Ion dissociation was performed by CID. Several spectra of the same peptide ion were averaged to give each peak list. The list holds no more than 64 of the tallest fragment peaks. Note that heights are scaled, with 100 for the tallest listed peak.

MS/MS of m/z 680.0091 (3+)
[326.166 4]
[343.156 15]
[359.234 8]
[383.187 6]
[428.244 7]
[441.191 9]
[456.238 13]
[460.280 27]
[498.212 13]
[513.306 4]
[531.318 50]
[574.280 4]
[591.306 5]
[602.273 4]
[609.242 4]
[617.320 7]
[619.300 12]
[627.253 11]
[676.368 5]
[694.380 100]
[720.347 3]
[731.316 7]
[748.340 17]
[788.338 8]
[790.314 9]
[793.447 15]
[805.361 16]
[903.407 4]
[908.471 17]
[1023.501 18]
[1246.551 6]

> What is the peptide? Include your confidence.
VENLYEGPLDDVYATAIR
Probability correct: 99%
Lower-ranked matches: none close

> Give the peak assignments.
326.17  internal PLD
343.16  b3
359.23  y3
383.19  internal GPLD
428.24  a4
441.19  internal PLDD
456.24  b4
460.28  y4
513.31  y5-H2O
531.32  y5
591.31  a5
602.27  b5-NH3
617.32  y11^2
619.30  b5
676.37  y6-H2O
694.38  y6
720.35  a6
731.32  b6-NH3
748.34  b6
788.34  b7-NH3
793.45  y7
805.36  b7
908.47  y8
1023.50  y9

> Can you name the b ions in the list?
b3, b4, b5, b6 and b7.

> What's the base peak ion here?
The ion observed at m/z 694.380 is y6. It represents the last 6 residues (YATAIR), charge 1+.

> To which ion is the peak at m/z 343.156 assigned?
m/z 343.156 represents b3, namely the first 3 residues (VEN), charge 1+.

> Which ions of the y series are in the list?
y3, y4, y5, y6, y7, y8, y9 and y11.